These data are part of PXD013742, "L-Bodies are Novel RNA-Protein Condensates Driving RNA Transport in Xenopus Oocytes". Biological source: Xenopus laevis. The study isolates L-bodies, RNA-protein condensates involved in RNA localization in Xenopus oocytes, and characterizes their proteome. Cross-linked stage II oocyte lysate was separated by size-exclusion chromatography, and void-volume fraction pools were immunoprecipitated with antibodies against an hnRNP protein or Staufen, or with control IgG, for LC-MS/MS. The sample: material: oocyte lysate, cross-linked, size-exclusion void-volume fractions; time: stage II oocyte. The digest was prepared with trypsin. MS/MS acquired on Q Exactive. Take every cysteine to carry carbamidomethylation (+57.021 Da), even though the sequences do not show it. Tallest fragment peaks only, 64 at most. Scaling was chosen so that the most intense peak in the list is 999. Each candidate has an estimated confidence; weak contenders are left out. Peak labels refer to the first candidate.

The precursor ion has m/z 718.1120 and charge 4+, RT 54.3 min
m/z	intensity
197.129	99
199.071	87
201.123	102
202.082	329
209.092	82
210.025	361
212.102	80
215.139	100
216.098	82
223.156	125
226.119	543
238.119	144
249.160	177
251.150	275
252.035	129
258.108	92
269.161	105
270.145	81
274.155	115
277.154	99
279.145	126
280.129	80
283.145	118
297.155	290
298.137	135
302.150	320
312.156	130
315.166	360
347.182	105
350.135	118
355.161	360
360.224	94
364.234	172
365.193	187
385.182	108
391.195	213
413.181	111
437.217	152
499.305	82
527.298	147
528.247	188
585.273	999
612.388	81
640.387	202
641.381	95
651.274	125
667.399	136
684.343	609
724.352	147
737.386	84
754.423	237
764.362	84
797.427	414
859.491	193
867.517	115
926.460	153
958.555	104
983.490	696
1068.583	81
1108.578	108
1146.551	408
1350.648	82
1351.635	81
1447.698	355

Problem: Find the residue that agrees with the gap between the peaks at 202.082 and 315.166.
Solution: The residue mass of leucine or isoleucine (L/I) is 113.084, which matches the gap of 113.084.

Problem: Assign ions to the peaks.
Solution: y3 +TDR 391.20; y5 +GH 585.27; y6 +V 684.34; y7 +L 797.43; y9 +GE 983.49; y10 +Y 1146.55; y12 +GF 1350.65; y13 +P 1447.70; y13 2+ 724.35; b2 +NS 202.08; b3 +I 315.17; b9 1068.58; b3-H2O 297.16; b3-NH3 298.14; int(SI) 201.12; int(NP) 212.10; int(LH-CO) 223.16; int(PQ) 226.12; int(IY-CO) 249.16; int(LH) 251.15; int(QE) 258.11; int(IY) 277.15; int(PGF) 302.15; int(YGE) 350.14; int(PQE) 355.16; int(LLH) 364.23; int(HIN) 365.19; int(YLLH) 527.30; int(PGFYGE) 651.27

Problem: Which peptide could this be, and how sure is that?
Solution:
#1 NSIYLLHINPQEPGFYGELVGHTDR, probability 0.99

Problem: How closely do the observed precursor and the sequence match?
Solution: We calculate m/z 718.1121, so the error is -0.2 ppm.

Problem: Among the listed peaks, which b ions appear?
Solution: b2, b3 and b9.

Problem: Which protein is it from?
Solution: Gem-associated protein 5-like isoform X1 (LOC108710817, A0A8J1MKQ4), residues 56 to 80; it is shared, with other genes numbering 1.